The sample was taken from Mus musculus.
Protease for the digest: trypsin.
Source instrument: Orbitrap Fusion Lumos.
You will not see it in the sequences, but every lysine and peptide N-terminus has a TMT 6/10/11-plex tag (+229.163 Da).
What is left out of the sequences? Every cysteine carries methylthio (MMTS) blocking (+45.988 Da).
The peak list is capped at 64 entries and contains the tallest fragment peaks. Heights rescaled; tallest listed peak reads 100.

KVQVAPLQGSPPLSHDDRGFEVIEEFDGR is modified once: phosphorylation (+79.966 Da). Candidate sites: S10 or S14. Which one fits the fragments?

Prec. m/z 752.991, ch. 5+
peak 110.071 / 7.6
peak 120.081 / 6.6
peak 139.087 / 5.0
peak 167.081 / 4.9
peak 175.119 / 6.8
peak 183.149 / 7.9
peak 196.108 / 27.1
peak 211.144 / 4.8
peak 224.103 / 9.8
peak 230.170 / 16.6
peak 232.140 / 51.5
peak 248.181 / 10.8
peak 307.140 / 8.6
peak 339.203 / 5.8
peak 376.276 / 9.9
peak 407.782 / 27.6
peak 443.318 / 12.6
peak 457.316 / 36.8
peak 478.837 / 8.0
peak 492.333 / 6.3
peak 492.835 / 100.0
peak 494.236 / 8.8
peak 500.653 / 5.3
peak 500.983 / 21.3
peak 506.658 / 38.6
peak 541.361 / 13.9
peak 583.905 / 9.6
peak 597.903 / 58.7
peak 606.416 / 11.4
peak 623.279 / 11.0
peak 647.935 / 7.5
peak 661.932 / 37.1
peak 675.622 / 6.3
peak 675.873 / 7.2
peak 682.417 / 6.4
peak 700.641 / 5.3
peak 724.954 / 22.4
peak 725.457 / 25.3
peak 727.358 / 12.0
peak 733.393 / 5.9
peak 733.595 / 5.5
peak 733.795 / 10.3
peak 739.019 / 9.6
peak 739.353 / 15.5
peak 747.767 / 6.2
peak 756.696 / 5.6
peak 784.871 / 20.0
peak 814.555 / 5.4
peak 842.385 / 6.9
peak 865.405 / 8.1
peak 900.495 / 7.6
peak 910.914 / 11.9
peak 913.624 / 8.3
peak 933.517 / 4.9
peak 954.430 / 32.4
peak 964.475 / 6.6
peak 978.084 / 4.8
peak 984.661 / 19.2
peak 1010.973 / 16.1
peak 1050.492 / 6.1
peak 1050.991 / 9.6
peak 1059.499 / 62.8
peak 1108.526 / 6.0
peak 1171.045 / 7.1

Judged by y16²⁺ at 954.430, y17²⁺ at 1010.973 and y18²⁺ at 1059.499, the fit is to S10 and not to S14. The site is S10, and the peptide is written KVQVAPLQGS(+79.97)PPLSHDDRGFEVIEEFDGR.

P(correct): 99%
Labelled peaks:
imm(H) 110.071
imm(F) 120.081
y1 175.119
internal-PL-CO 183.149
internal-PL 211.144
intact tag 230.170
y2 232.140
internal-PLQ 339.203
b3²⁺ 407.782
b4²⁺ 457.316
b5²⁺ 492.835
y4 494.236
b6²⁺ 541.361
b7²⁺ 597.903
y5 623.279
b8²⁺ 661.932
b10-H3PO4²⁺ 724.954
b10-H3PO4²⁺ 13C 725.457
y12²⁺ 727.358
precursor-H3PO4⁵⁺ 733.393
precursor-H3PO4⁵⁺ 13C 733.595
precursor-H3PO4⁵⁺ 13C2 733.795
y19³⁺ 739.019
y19³⁺ 13C 739.353
y13²⁺ 784.871
b3 814.555
y14²⁺ 842.385
y7 865.405
y15²⁺ 910.914
b4 913.624
y16²⁺ 954.430
y8 964.475
b5 984.661
y17²⁺ 1010.973
y18-H2O²⁺ 1050.492
y18-NH3²⁺ 1050.991
y18²⁺ 1059.499
y21-H3PO4²⁺ 1171.045